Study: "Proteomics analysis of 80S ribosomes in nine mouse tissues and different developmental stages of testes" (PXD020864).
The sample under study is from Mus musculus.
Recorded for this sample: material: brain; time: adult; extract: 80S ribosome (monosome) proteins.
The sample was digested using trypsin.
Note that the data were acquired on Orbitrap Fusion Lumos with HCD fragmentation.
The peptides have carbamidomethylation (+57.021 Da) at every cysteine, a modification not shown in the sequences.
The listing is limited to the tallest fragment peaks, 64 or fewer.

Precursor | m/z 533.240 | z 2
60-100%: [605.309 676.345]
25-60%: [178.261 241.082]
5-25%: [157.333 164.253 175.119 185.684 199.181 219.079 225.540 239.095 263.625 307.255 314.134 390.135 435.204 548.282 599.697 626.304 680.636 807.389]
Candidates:
* [Acetyl]-TDMAGLMER - 99%
Formula: C42H72N12O16S2
Theoretical neutral mass: 1064.4631 Da
Backbone bonds with an ion: 6 of 8
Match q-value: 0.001
Protein: Adenylyl cyclase-associated protein 2 (Cap2, Q9CYT6)
Residues: 2-10
Taxon: Mus musculus
Residues whose order the peaks leave open: T1-D2, M7-E8
What each peak is: 175.119 is y1+, 241.082 is b2-H2O+, 390.135 is b3+, 435.204 is y3+, 548.282 is y4+, 605.309 is y5+, 676.345 is y6+, 807.389 is y7+